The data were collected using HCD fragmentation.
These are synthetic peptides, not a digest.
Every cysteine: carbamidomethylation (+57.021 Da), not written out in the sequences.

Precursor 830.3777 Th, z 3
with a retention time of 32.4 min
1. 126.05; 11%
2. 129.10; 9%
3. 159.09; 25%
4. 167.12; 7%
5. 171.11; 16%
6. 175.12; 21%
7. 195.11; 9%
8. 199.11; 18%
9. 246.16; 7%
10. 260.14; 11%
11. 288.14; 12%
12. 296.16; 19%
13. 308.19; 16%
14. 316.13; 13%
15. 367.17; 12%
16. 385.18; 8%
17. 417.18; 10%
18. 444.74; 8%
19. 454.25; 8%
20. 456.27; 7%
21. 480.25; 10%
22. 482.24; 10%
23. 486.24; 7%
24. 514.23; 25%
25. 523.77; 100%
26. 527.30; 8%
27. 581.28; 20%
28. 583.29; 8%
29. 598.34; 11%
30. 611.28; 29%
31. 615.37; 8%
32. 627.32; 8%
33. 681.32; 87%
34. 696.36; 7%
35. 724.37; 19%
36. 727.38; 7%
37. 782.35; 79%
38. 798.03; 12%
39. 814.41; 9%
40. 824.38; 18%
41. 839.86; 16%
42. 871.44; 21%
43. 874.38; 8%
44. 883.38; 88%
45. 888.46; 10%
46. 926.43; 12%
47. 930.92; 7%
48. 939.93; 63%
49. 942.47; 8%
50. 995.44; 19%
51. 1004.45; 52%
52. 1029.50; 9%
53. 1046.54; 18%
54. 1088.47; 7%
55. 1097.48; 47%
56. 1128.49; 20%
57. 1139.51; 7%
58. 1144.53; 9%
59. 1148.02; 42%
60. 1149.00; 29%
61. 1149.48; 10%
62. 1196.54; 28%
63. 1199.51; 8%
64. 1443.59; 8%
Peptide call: PPTWEISDSDAEDSAGSEAAARAR
Estimated probability: 0.99
Formula: C102H157N31O42
Calculated mass: 2488.1102 Da
Matched intensity: 95%
Measured neutral mass: 2488.111 Da
Order not shown by the fragments: S9-D10, G16-E18, A19-R22
Peak identities: 159.09 [imm(W)], 167.12 [a2], 171.11 [int. PT-CO], 175.12 [y1], 195.11 [b2], 199.11 [int. PT], 246.16 [y2], 260.14 [int. TW-CO], 288.14 [int. TW], 296.16 [b3], 308.19 [y6 2+], 316.13 [int. WE], 417.18 [int. TWE], 444.74 [y9 2+], 454.25 [a4], 456.27 [y4-NH3], 480.25 [y10 2+], 482.24 [b4], 514.23 [int. PTWE], 523.77 [y11 2+], 527.30 [y5-NH3], 581.28 [y12 2+], 583.29 [a5], 598.34 [y6-NH3], 611.28 [b5], 615.37 [y6], 681.32 [y14 2+], 724.37 [b6], 727.38 [y7-NH3], 782.35 [y16 2+], 798.03 [y23 3+], 814.41 [y8-NH3], 824.38 [parent-H2O 3+], 839.86 [y17 2+], 871.44 [y9-NH3], 874.38 [y18-H2O 2+], 883.38 [y18 2+], 888.46 [y9], 926.43 [b8], 930.92 [y19-H2O 2+], 939.93 [y19 2+], 942.47 [y10-NH3], 995.44 [b9-H2O], 1004.45 [y20 2+], 1029.50 [y11-NH3], 1046.54 [y11], 1088.47 [y21-H2O 2+], 1097.48 [y21 2+], 1128.49 [b10], 1139.51 [y22-NH3 2+], 1144.53 [y12-NH3], 1148.02 [y22 2+], 1149.00 [b23-H2O 2+], 1149.48 [b23-NH3 2+], 1196.54 [y23 2+], 1199.51 [b11], 1443.59 [b13]